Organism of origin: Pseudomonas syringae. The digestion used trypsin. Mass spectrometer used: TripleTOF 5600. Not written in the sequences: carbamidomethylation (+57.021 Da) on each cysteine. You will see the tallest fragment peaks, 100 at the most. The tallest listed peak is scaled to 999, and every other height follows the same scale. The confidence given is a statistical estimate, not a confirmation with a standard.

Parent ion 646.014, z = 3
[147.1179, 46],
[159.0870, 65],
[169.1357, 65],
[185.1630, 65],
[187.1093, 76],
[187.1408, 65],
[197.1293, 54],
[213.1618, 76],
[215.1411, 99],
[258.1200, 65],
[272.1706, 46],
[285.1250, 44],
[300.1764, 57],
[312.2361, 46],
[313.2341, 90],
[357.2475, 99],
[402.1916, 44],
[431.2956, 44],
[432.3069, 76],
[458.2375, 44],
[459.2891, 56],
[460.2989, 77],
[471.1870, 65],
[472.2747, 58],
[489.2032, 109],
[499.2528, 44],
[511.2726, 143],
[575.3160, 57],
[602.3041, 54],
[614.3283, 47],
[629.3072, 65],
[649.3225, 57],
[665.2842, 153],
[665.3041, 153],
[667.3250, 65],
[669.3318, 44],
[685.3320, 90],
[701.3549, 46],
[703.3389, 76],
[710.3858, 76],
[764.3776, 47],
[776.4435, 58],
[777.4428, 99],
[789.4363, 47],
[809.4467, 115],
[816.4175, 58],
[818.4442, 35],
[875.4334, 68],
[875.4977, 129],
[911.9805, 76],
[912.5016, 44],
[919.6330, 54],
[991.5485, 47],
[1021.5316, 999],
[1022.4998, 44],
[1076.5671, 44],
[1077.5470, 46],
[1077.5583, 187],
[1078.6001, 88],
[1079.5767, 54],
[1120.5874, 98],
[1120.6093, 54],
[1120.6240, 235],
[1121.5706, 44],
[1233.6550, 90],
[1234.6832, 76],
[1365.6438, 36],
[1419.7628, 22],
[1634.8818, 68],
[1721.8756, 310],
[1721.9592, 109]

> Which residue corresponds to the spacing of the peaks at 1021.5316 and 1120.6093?
Taking the difference yields 99.0777, in agreement with valine (V), residue mass 99.0684.

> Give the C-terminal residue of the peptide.
Lysine (K)

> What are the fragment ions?
y3 (357.2475); y4 (472.2747); y7 (809.4467); y9 (1021.5316); y9^2+ (511.2726); y10 (1120.6093); y12 (1419.7628); y12^2+ (710.3858); y15 (1634.8818); y16 (1721.8756); y17^2+ (911.9805); b2 (215.1411); b7 (703.3389); b8 (816.4175); b2-H2O (197.1293); b6-H2O (499.2528); b7-H2O (685.3320); a2 (187.1408); int SAWI (458.2375); int PDSLHD (665.2842)

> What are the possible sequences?
LTSGSAWIVPDSLHDPIK
Probability correct: 0.99

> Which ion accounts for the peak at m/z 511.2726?
Peak m/z 511.2726 -> y9^2+: the last 9 residues (PDSLHDPIK), charge 2+.